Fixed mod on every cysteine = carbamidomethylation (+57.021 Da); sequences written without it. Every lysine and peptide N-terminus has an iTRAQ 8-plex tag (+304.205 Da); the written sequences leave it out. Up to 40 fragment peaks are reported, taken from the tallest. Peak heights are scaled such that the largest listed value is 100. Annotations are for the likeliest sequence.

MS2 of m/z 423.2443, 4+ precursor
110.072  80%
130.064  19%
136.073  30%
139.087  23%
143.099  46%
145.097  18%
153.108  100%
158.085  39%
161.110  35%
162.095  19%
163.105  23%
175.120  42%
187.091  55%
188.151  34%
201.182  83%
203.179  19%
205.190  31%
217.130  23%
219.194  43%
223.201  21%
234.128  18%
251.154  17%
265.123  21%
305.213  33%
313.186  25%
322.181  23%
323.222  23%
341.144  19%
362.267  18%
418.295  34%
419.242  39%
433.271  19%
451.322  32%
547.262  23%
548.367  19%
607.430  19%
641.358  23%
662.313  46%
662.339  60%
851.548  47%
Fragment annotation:
ion	m/z
y1 +K	451.322
y2 +R	607.430
y4 +PF	851.548
b1 +I	418.295
Y immonium	136.073
intact tag	305.213
Putative peptide: IEYEPFRK, 0.90
Molecular formula: C65[13C]14H124N18[15N]2O20 | Precursor mass error: -13.6 ppm | Bond coverage: 4 of 7 | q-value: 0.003 | From protein: Probable ATP-dependent RNA helicase DDX46 (DDX46, A0ABI7ZQW6) | Residues: 325-332 | Observed mass: 1688.948 Da

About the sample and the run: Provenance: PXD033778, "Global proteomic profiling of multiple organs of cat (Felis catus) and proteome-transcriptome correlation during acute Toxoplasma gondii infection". Biological source: Felis catus. Experimental condition: time: 7 days post-infection. Peptides were produced with trypsin as the protease. Mass spectrometer: TripleTOF 5600.